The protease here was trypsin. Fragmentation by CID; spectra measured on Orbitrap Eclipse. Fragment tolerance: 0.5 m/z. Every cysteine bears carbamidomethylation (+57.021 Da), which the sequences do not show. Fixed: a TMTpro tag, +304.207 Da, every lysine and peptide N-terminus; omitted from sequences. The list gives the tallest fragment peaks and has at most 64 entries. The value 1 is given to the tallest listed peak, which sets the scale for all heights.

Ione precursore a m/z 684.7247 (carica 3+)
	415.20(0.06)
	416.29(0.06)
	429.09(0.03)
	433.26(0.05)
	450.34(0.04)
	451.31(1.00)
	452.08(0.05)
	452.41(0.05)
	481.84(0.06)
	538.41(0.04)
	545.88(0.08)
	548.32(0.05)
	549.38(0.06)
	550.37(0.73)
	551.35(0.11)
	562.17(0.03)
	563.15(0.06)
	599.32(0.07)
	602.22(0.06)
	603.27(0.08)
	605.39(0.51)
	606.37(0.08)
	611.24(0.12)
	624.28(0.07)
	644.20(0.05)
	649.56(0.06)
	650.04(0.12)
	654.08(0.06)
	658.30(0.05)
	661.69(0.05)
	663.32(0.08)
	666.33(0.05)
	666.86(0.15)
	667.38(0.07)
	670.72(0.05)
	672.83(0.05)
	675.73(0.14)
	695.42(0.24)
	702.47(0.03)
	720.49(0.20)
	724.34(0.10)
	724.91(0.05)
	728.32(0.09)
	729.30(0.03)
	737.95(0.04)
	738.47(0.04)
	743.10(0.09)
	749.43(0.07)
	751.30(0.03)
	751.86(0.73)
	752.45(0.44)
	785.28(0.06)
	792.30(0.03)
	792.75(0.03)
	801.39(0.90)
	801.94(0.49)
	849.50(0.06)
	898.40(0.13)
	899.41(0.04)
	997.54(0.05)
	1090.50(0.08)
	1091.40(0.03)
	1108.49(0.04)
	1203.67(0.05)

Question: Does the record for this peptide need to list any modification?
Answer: No, nothing to report.

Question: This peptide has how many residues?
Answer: It has 13 residues.

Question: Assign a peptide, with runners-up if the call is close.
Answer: QTAPSDWLEGLVK
Assignment confidence: confident, 99%
Not ruled out: none

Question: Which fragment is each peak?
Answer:
y_1	451.31
b_12++	801.39
y_2	550.37
b_11++	751.86
b_3	605.39
b_10++	695.42
y_4	720.49
b_9++ or y_9-H2O++	666.86
y_9++	675.73
y_2 iso1	551.35
y_10++	724.34
b_11-H2O++	743.10
y_3	663.32
b_3 iso1	606.37
b_7	1090.50
b_7++	545.88
y_5	849.50
y_6++	481.84
b_8	1203.67
b_7 iso1	1091.40

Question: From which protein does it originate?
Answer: Ferritin-like domain-containing protein (KY5_5275, A0A291QFQ9), residues 141 to 153 (not unique: other genes encoding it, 1).

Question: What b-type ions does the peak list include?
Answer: b3, b7, b8, b10, b11 and b12.

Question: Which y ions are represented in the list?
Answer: y1, y2, y3, y4, y5, y6, y9 and y10.

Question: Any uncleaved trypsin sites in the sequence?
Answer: None.